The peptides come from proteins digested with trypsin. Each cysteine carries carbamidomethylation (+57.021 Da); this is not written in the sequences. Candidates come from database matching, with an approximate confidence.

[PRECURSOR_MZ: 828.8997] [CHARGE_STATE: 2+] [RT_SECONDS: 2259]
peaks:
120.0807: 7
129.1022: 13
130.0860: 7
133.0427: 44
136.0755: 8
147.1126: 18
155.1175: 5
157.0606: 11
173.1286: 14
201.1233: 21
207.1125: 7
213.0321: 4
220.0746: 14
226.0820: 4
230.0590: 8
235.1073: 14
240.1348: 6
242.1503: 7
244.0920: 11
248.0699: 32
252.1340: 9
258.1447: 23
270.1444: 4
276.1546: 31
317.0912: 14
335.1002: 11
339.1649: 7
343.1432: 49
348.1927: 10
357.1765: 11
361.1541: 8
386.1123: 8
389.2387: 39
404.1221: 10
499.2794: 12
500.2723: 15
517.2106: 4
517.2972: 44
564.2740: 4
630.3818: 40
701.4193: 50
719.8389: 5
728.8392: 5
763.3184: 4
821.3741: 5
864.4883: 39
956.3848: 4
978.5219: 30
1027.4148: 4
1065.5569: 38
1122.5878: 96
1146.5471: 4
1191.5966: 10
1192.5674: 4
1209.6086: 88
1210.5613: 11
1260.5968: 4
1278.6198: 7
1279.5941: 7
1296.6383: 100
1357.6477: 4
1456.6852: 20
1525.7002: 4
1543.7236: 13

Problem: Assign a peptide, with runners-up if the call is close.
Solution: ISCSSGSNYALQIEK (prob. 99%)

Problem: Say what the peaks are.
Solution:
  147.11 y1
  276.15 y2
  389.24 y3
  517.30 y4
  630.38 y5
  701.42 y6
  864.49 y7
  978.52 y8
  1065.56 y9
  1122.59 y10
  1209.61 y11
  1296.64 y12
  1456.69 y13
  728.84 y13²⁺
  201.12 b2
  361.15 b3
  956.38 b9
  1027.41 b10
  129.10 y1-H2O
  130.09 y1-NH3
  258.14 y2-H2O
  500.27 y4-NH3
  1191.60 y11-H2O
  719.84 y13-H2O²⁺
  1525.70 y14-H2O
  343.14 b3-H2O
  517.21 b5-H2O
  173.13 a2
  207.11 internal YA-CO
  220.07 internal SC-CO
  230.06 internal SC-H2O
  235.11 internal YA
  242.15 internal LQ
  248.07 internal SC
  317.09 internal SCS-H2O
  335.10 internal SCS
  348.19 internal YAL
  133.04 imm C(cam)
  136.08 imm Y